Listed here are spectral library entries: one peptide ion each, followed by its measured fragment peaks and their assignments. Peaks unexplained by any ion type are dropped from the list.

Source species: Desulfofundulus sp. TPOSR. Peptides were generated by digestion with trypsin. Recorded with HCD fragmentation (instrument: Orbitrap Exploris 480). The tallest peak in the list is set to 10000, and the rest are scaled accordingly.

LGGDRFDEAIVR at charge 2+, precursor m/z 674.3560
175.120 9830 [y1], 257.161 2839 [y2-NH3], 458.310 4726 [y4], 503.279 9857 [y8^2], 587.353 9170 [y5]
665.356 6139 [p-H2O^2], 665.847 10000 [p-NH3^2], 702.386 2733 [y6], 761.361 9910 [b7], 849.450 4083 [y7]
890.411 3877 [b8], 1074.529 6085 [b10], 1145.604 2081 [a11], 1173.604 6350 [b11], 1217.599 2937 [y11-NH3]
Match confidence: 0.99

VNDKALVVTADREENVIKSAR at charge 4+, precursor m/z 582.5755
157.134 1746 [internal-AL-CO], 185.130 2339 [internal-AL], 185.165 2355 [internal-LV-CO], 213.160 1571 [internal-LV], 214.119 1553 [b2]
333.189 2632 [y3], 461.285 8046 [y4], 529.958 1328 [y14^3], 530.291 1524 [y14^3 iso1], 557.808 4895 [y20^4]
558.058 4913 [y20^4 iso1], 562.980 1338 [y15^3], 574.375 3036 [y5], 578.322 1754 [p-NH3^4], 578.571 2246 [p-NH3^4 iso1]
601.340 1500 [y10^2], 624.351 2823 [y17^3], 641.363 2463 [b6], 667.052 2324 [y18^3], 694.371 2843 [y12^2]
705.394 2382 [y19^3], 740.434 4314 [b7], 743.408 2099 [y20^3], 744.895 10000 [y13^2], 770.904 1612 [b14^2]
794.429 8586 [y14^2], 827.926 4409 [b15^2], 843.964 4918 [y15^2], 877.464 1973 [b16^2], 900.508 3237 [y16^2]
936.025 3154 [y17^2]
Match confidence: 0.99

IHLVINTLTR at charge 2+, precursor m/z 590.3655
110.072 1408 [H immonium], 158.093 456 [y1-NH3], 175.120 3916 [y1], 223.156 1711 [a2], 251.151 6354 [b2]
350.221 910 [internal-HLV], 364.236 2620 [b3], 463.304 527 [b4], 533.824 3702 [y9^2], 604.346 949 [y5]
717.429 2610 [y6], 816.497 5403 [y7], 929.582 10000 [y8]
Match confidence: 0.99